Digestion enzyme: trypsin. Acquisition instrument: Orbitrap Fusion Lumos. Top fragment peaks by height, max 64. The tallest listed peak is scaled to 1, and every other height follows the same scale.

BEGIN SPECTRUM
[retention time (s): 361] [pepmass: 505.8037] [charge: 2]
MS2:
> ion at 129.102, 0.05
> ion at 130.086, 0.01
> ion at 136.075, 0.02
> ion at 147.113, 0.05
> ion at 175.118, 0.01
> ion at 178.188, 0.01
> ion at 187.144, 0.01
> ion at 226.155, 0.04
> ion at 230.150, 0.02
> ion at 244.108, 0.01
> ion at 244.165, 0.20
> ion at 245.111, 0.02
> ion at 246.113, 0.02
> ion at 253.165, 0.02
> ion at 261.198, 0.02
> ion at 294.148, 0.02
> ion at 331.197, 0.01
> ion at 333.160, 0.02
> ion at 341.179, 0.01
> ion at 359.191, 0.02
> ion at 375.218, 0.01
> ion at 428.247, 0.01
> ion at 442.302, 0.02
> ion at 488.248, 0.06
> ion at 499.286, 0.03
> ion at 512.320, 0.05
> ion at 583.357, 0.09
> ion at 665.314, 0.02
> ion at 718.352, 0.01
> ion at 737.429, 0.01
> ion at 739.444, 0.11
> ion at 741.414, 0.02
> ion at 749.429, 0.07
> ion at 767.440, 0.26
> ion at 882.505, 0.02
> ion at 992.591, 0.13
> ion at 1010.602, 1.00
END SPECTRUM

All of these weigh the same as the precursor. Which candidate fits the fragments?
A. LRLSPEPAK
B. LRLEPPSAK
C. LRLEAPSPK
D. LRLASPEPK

The answer is C.

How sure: confident, 99%
Fragment ions: y1-H2O = 129.102; y1-NH3 = 130.086; y1 = 147.113; y2-H2O = 226.155; y2 = 244.165; b2-NH3 = 253.165; y3 = 331.197; b7-H2O++ = 375.218; y4 = 428.247; y5 = 499.286; b4 = 512.320; b5 = 583.357; a7 = 739.444; y7 = 741.414; b7-H2O = 749.429; b7 = 767.440; precursor = 1010.602